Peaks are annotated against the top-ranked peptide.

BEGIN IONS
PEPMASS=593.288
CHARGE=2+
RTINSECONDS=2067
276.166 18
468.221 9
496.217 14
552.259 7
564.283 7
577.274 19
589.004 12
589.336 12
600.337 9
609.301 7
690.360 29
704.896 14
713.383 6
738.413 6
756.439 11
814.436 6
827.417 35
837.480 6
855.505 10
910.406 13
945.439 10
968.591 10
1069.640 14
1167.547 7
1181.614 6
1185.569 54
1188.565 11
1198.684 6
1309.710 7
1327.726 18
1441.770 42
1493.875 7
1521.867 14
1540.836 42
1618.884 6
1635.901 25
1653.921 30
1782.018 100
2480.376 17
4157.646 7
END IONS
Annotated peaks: 276.166 [y2+] | 577.274 [y4+] | 690.360 [y5+] | 827.417 [y6+] | 496.217 [b5+] | 609.301 [b6+] | 910.406 [b8+] | 468.221 [a5+] | 1185.569 [precursor+]
Proposed sequence: DGSVHIWDTR
Match probability: 90%
Not ruled out: none
Modifications: none; Calculated monoisotopic mass: 1184.5574 Da; Explained intensity: 29%; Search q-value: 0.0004; Observed mass: 1184.561 Da; Residues the ladder does not order: D1-V4, W7-D8, T9-R10

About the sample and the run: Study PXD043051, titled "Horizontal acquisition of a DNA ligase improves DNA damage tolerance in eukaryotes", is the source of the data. Source organism: Adineta vaga. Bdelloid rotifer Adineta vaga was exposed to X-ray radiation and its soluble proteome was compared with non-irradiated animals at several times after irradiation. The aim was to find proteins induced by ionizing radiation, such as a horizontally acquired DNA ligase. Conditions of this sample: material: whole animal soluble protein extract. Peptides were produced with trypsin as the protease. What were the spectra measured on? timsTOF Pro.